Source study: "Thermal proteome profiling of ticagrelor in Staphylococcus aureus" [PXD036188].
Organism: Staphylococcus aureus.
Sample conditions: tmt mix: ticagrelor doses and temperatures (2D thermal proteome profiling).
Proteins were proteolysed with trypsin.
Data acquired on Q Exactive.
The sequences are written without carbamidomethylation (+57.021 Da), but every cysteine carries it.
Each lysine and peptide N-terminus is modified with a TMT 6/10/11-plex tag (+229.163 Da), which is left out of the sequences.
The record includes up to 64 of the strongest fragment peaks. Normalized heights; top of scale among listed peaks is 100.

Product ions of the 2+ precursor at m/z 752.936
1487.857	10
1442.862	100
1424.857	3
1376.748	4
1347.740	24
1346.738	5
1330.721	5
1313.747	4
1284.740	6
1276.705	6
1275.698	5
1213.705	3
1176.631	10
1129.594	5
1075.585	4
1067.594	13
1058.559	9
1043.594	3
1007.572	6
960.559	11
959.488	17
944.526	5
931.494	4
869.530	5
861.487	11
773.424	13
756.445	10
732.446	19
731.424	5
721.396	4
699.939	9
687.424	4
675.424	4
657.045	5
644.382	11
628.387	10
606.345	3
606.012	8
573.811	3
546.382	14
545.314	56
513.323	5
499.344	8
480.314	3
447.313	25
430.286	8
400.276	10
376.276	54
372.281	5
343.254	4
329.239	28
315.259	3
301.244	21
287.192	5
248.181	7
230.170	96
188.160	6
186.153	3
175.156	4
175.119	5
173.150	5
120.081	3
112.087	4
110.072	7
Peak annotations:
- y1 +K, 376.276
- y2 +A, 447.313
- y3 +V, 546.382
- y4 +E, 675.424
- y5 +G, 732.446
- y6 +E, 861.487
- y7 +V, 960.559
- y8 +D, 1075.585
- y9 +T, 1176.631
- b1 +V, 329.239
- b2 +T, 430.286
- b3 +D, 545.314
- b4 +V, 644.382
- b5 +E, 773.424
- b7 +GE, 959.488
- b8 +V, 1058.559
- b9 +A, 1129.594
- a1, 301.244
- a7, 931.494
- intact tag, 230.170
Proposed peptide: VTDVEGEVAK [99%]
Modifications: only the fixed ones | Molecular formula: C60[13C]8H115N13[15N]2O22 | Calculated mass: 1503.8550 Da | Bond coverage: 9 of 9 | Order not shown by the fragments: none